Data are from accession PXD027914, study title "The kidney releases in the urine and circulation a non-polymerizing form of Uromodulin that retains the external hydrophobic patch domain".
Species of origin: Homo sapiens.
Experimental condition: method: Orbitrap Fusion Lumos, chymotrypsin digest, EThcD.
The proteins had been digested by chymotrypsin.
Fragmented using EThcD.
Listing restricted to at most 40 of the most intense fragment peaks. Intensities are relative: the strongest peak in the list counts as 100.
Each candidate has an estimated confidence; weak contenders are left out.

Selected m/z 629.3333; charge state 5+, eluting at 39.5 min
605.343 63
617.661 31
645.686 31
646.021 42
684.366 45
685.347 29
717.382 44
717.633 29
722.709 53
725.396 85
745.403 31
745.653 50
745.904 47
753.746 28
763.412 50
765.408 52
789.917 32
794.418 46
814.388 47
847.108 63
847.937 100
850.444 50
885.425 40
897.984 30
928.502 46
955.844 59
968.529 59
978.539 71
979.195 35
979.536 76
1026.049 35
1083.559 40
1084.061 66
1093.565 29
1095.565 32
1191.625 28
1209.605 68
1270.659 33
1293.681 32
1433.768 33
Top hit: TC[+57.0215]VVAHEALPNRVTERTVDKSTGKPTLY (confidence 0.99)
Modified residues: carbamidomethylation on C2 | Formula: C135H224N40O44S | Theoretical neutral mass: 3141.6241 Da | Precursor error: +1.9 ppm | Intensity explained: 78% | Cleavages seen: 15 of 27 | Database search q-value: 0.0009 | Measured neutral mass: 3141.630 Da | Order not fixed by the main ion series: T1-H6, L9-P10, V13-T14, T17-V18, T22-G23, K24-T26, L27-Y28
Assignments: 605.343 z5, 617.661 c16 3+, 645.686 z17 3+, 646.021 z17 3+ isotope, 684.366 c18 3+, 685.347 c6, 722.709 c19 3+, 725.396 z13 2+, 753.746 z20 3+, 763.412 z7, 765.408 c20 3+, 789.917 z14 2+, 794.418 c21 3+, 814.388 c7, 847.108 c23 3+, 847.937 c15 2+, 850.444 z8, 885.425 c8, 897.984 y16 2+, 955.844 c26 3+, 978.539 z9, 979.536 z9 isotope, 1026.049 c18 2+, 1083.559 c19 2+, 1084.061 c19 2+ isotope, 1093.565 z10, 1095.565 c10, 1191.625 y11-NH3, 1209.605 c11, 1293.681 z12